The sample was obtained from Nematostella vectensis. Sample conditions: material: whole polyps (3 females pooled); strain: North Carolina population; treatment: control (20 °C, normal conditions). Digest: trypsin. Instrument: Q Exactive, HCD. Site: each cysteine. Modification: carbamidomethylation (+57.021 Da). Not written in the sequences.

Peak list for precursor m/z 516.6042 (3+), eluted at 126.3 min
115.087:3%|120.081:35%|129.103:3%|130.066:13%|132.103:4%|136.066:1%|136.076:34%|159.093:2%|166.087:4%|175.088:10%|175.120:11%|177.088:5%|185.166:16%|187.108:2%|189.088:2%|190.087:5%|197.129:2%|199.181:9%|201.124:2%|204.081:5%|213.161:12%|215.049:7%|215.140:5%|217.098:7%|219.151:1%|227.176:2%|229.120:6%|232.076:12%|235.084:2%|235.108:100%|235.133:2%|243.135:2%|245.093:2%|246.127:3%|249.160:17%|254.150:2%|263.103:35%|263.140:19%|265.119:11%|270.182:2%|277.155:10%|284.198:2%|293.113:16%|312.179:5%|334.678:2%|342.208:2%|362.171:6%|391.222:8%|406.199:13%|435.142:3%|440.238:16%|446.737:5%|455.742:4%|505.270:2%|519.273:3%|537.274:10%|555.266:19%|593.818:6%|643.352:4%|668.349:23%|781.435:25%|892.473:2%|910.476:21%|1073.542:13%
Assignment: DFVLYELLDQHR
Probability correct: 99%
Modified residues: none; Molecular formula: C71H106N18O21; Monoisotopic mass: 1546.7780 Da; Intensity explained: 80%; Protein: glutathione transferase (NEMVEDRAFT_v1g184426, A7S183); Residues: 156-167; Measured neutral mass: 1546.791 Da; Peptide ends: one end was not made by the enzyme; Order taken from the database: D1-F2
Assigned peaks: 120.081: immonium F, 136.076: immonium Y, 175.120: y1, 185.166: VL-CO internal, 199.181: LL-CO internal, 201.124: LD-CO internal, 213.161: VL internal, 215.140: EL-CO internal, 227.176: LL internal, 229.120: LD internal, 235.108: a2, 243.135: EL internal, 245.093: b2-H2O, 249.160: LY-CO internal, 263.103: b2, 265.119: YE-CO internal, 277.155: LY internal, 293.113: YE internal, 312.179: y2, 334.678: y5++, 362.171: b3, 391.222: y6++, 406.199: LYE internal, 440.238: y3, 446.737: y7-H2O++, 455.742: y7++, 505.270: VLYE internal, 537.274: y8++, 555.266: y4, 593.818: y9++, 643.352: y10++, 668.349: y5, 781.435: y6, 892.473: y7-H2O, 910.476: y7, 1073.542: y8